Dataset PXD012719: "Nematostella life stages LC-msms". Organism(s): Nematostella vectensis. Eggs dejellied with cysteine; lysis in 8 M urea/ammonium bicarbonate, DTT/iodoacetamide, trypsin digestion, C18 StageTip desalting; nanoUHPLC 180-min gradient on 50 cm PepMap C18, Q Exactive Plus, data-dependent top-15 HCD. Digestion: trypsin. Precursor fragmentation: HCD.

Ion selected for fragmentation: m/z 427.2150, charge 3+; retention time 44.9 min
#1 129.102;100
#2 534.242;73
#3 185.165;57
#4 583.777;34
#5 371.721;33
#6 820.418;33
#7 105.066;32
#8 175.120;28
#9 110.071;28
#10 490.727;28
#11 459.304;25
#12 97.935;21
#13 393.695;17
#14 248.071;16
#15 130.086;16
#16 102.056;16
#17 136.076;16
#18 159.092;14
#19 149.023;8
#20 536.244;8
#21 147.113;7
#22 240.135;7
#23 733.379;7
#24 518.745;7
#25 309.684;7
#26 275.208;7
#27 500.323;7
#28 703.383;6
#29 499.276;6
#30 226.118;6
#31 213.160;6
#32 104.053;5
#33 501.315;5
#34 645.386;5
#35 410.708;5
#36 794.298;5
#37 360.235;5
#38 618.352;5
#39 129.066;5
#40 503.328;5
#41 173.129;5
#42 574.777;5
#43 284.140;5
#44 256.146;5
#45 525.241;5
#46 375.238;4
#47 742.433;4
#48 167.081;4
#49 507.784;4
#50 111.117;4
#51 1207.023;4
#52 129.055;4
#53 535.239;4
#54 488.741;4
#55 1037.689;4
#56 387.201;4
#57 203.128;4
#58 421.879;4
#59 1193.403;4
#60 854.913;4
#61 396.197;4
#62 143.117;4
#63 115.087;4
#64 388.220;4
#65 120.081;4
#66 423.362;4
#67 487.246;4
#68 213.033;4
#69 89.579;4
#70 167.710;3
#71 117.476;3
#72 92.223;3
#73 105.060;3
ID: IVSC[Carbamidomethyl]SDDKTVR, 99%
Mods: carbamidomethylation on C4
Share of listed intensity explained: 35%
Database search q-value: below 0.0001
Protein: Probable cytosolic iron-sulfur protein assembly protein CIAO1 homolog (v1g226592, A7RWD2)
Organism: Nematostella vectensis
Observed mass: 1278.623 Da
Residues whose order the peaks leave open: T9-V10
Peaks accounted for: 175.120: y1 | 375.238: y3 | 503.328: y4 | 618.352: y5 | 309.684: y5²⁺ | 733.379: y6 | 820.418: y7 | 410.708: y7²⁺ | 490.727: y8²⁺ | 534.242: y9²⁺ | 583.777: y10²⁺ | 213.160: b2 | 525.241: y9-H2O²⁺ | 574.777: y10-H2O²⁺ | 185.165: a2